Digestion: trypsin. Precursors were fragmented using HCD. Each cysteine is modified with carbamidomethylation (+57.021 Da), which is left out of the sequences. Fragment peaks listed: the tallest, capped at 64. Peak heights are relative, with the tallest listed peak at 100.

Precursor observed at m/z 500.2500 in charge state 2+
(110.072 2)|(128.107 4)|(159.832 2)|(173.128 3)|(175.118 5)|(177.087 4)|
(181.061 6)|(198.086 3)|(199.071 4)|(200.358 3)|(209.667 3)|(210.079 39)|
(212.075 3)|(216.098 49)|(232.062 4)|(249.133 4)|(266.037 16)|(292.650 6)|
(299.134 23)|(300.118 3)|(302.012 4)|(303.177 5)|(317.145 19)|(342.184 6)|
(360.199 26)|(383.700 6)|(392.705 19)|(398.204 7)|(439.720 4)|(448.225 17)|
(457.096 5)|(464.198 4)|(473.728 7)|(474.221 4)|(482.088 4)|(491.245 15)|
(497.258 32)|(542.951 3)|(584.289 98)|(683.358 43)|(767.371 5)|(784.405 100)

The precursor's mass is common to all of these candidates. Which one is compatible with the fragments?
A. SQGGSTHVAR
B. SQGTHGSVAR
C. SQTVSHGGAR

Answer: C

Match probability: 99%
Peak labels:
m/z 110.072: Imm-H
m/z 175.118: y1
m/z 198.086: b2-H2O
m/z 199.071: b2-NH3
m/z 216.098: b2
m/z 249.133: y5++
m/z 292.650: y6++
m/z 299.134: b3-H2O
m/z 300.118: b3-NH3
m/z 303.177: y3
m/z 317.145: b3
m/z 342.184: y7++
m/z 360.199: y4
m/z 383.700: y8-H2O++
m/z 392.705: y8++
m/z 398.204: b4-H2O
m/z 448.225: y9-NH3++
m/z 491.245: parent-H2O++
m/z 497.258: y5
m/z 584.289: y6
m/z 683.358: y7
m/z 784.405: y8